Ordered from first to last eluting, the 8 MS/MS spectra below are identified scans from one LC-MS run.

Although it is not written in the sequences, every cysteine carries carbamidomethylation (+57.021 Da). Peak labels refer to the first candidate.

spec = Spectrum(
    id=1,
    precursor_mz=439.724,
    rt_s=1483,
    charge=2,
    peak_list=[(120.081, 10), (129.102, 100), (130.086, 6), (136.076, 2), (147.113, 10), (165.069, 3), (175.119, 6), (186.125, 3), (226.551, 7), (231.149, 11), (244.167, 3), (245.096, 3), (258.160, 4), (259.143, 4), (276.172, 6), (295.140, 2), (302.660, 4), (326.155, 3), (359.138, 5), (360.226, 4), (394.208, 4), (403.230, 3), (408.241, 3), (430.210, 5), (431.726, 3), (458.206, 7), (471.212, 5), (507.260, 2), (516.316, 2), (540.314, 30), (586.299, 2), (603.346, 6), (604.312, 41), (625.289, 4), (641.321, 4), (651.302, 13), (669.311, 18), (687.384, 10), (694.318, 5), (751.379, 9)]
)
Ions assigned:
- y1, 175.119
- y3, 403.230
- b4-18, 458.206
- y4, 516.316
- y5, 603.346
Candidate: M[Oxidation]QSIVER, probability 90%
Modifications: oxidation on M1
Elemental formula: C35H63N11O13S
Order not shown by the fragments: M1-Q2, V5-E6
Another precursor seems to contribute: KFPM[Oxidation]NVK (2+, m/z 440.24): y1 147.113, b2 276.172, y3 360.226, y4 507.260, y5 604.312, y6 751.379

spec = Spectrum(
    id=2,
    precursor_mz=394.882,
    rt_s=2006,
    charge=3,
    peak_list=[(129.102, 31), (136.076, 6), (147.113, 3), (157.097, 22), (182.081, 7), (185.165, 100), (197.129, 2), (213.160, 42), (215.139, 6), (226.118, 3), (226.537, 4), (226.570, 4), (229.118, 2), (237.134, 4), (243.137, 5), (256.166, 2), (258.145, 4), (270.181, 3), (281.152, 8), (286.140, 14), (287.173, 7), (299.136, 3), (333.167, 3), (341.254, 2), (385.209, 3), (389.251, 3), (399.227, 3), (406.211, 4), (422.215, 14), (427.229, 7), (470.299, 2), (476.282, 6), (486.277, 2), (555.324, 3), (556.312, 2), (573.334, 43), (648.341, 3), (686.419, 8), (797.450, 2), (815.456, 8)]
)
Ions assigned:
- y1-18, 129.102
- y1, 147.113
- b2, 237.134
- y2-17, 258.145
- b3-18, 333.167
- y3, 406.211
- b4, 422.215
- y5, 648.341
Candidate: HVNAILEMQK, probability 90%
Modifications: none
Elemental formula: C51H87N15O15S
Order not shown by the fragments: H1-V2, N3-A4, L6-E7, M8-Q9
Another precursor seems to contribute: IVGVEIPSNKK (3+, m/z 395.24): b2 213.160, b3 270.181, y3 389.251, y4 476.282, y5 573.334, y6 686.419, y7 815.456

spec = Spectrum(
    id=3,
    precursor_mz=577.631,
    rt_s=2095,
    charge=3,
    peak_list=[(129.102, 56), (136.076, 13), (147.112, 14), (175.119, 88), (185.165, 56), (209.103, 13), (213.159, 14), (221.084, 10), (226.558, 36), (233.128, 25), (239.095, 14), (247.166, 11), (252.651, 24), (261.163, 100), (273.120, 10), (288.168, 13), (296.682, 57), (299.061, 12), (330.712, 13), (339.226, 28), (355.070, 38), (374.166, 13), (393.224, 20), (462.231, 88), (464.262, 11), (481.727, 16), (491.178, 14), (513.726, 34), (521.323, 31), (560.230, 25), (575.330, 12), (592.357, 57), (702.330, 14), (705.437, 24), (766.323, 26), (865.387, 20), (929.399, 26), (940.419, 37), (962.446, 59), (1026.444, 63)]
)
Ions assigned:
- y1-18, 129.102
- imm(Y), 136.076
- y1, 147.112
- internal AH, 209.103
- b5-17(2+), 252.651
- b5(2+), 261.163
- b6-17(2+), 288.168
- b6(2+), 296.682
- internal AIAH, 393.224
- y8-64(2+), 481.727
- internal PYDD, 491.178
- y8(2+), 513.726
- b5, 521.323
- b6-17, 575.330
- b6, 592.357
- y6-64, 702.330
- b7, 705.437
- y6, 766.323
- y7, 929.399
- y8-64, 962.446
- y8, 1026.444
Candidate: KAIAHAIPYDDM[Oxidation]LEK, probability 90%
Modifications: oxidation on M12
Elemental formula: C77H123N19O24S
Order not shown by the fragments: K1-H5, D10-E14

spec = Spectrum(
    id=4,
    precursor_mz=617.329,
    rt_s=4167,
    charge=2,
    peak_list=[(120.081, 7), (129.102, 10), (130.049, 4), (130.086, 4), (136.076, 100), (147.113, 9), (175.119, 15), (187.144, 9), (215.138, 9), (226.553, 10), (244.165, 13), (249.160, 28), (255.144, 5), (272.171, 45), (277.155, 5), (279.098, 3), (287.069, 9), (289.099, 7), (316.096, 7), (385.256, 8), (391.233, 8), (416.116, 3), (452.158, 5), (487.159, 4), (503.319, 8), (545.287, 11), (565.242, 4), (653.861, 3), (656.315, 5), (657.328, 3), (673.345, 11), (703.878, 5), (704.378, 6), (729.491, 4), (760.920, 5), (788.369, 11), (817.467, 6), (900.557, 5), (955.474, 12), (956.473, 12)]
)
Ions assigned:
- y1-18, 129.102
- y1-17, 130.086
- y1, 147.113
- b3-18, 316.096
- b5-18, 487.159
- y5, 503.319
- y7, 729.491
- y9, 900.557
Candidate: EGM[Oxidation]GNIITAALK, probability 90%
Modifications: oxidation on M3
Elemental formula: C52H92N14O18S
Order not shown by the fragments: E1-M3, G4-N5, T8-L11

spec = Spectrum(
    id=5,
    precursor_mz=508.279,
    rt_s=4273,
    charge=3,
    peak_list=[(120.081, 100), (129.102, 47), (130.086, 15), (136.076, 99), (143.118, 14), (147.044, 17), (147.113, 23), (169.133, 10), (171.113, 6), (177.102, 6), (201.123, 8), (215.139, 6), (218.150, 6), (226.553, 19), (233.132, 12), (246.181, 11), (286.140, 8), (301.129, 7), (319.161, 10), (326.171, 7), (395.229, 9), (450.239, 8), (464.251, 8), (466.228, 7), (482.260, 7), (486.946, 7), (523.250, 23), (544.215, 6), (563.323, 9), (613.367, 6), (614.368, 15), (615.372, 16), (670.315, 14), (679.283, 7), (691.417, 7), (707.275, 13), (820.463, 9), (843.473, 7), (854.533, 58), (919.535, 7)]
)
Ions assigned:
- y1-18, 129.102
- y1-17, 130.086
- y1, 147.113
- y2-17, 201.123
- y2, 218.150
- a2, 233.132
- b3-64, 326.171
- y4, 450.239
- parent-64(3+), 486.946
- y5, 563.323
- y6, 691.417
- y7, 820.463
- y8, 919.535
Candidate: M[Oxidation]LETLVEKLTMAK, probability 99%
Modifications: oxidation on M1
Elemental formula: C66H119N15O21S2
Order not shown by the fragments: M1-L5, T10-M11

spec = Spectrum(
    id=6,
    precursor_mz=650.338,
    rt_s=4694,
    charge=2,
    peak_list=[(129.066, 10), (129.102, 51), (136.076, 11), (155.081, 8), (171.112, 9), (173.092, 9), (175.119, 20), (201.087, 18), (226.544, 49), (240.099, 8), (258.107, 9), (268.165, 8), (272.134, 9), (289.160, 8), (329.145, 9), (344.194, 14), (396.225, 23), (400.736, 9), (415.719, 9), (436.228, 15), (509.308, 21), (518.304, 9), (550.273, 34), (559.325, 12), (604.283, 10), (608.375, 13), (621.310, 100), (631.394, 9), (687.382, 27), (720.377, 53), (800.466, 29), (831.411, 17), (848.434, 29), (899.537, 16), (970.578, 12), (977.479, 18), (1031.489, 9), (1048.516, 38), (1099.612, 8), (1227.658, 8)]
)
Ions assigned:
- y1, 175.119
- y4, 518.304
- y5, 631.394
Candidate: [Gln->pyro-Glu]-QLEEWLSQKR, probability 90%
Modifications: cyclisation to pyroglutamate on the N-terminus
Elemental formula: C58H90N16O18
Order not shown by the fragments: Q1-W5, S7-K9
Another precursor seems to contribute: KYPGIQLVAEQVANFNR (3+, m/z 649.69): y2 289.160, y3 436.228, y4 550.273, b5 559.325, y5 621.310, b6 687.382, y6 720.377, b7 800.466, y7 848.434, b8 899.537, b9 970.578, y8 977.479, y9 1048.516, b10 1099.612

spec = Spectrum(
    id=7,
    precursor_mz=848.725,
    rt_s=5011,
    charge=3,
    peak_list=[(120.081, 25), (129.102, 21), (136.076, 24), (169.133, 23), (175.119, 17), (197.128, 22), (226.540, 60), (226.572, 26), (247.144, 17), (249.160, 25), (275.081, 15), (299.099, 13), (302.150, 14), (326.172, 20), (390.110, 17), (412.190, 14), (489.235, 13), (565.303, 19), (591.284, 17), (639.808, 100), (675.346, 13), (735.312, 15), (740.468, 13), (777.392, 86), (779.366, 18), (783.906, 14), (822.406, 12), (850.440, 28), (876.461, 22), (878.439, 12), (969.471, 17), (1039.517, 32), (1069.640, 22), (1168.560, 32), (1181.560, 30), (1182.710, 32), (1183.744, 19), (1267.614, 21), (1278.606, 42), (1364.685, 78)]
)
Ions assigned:
- imm(F), 120.081
- imm(Y), 136.076
- y1, 175.119
- a2, 249.160
- y10(2+), 591.284
- y11(2+), 639.808
- y6, 675.346
- y7, 822.406
- y8, 969.471
- y10, 1181.560
- y11, 1278.606
Candidate: YIGSGKWDGNGMPPDFFSDINAR, probability 90%
Modifications: none
Elemental formula: C114H162N30O35S
Order not shown by the fragments: Y1-M12, P14-D15, S18-A22

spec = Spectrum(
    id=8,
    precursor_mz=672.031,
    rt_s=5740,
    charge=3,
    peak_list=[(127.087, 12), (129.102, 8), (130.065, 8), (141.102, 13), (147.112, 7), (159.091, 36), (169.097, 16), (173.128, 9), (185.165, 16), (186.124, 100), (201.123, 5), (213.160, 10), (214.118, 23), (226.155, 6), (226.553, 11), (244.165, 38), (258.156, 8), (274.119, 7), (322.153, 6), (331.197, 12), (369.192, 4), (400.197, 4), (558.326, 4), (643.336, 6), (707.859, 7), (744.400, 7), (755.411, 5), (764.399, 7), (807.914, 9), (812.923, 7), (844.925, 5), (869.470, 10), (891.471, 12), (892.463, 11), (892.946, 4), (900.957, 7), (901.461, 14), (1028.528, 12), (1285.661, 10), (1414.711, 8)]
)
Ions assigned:
- a2, 185.165
- b2, 213.160
- y2-64, 258.156
- y2, 322.153
- b6, 643.336
- y14-64(2+), 812.923
- y14(2+), 844.925
- y15-64(2+), 869.470
- y7, 891.471
- y15-18(2+), 892.463
- y15-17(2+), 892.946
- y15(2+), 901.461
Candidate: VLLDAMNLRPILDLDM[Oxidation]R, probability 90%
Modifications: oxidation on M16
Elemental formula: C87H152N24O26S2
Order not shown by the fragments: V1-L2, D4-M6, N7-P10, I11-D15, M16-R17
Another precursor seems to contribute: NVWSIEGSLHFWNLSPK (3+, m/z 672.01): y1 147.112, b2 214.118, y2 244.165, y3 331.197, b3 400.197, y5 558.326, y6 744.400, y8 1028.528, y11 1285.661, y12 1414.711

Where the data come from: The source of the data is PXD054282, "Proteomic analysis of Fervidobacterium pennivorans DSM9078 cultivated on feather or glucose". The sample is from Fervidobacterium pennivorans DSM 9078. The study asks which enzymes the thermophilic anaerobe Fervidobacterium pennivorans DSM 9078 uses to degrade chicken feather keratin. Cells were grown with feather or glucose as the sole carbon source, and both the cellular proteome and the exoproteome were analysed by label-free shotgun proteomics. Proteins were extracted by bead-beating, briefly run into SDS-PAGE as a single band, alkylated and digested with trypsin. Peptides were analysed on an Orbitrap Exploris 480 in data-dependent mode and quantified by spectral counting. Sample details: strain: DSM 9078; genome: CP003260. Protein cleavage by trypsin. The spectra were recorded on Orbitrap Exploris 480.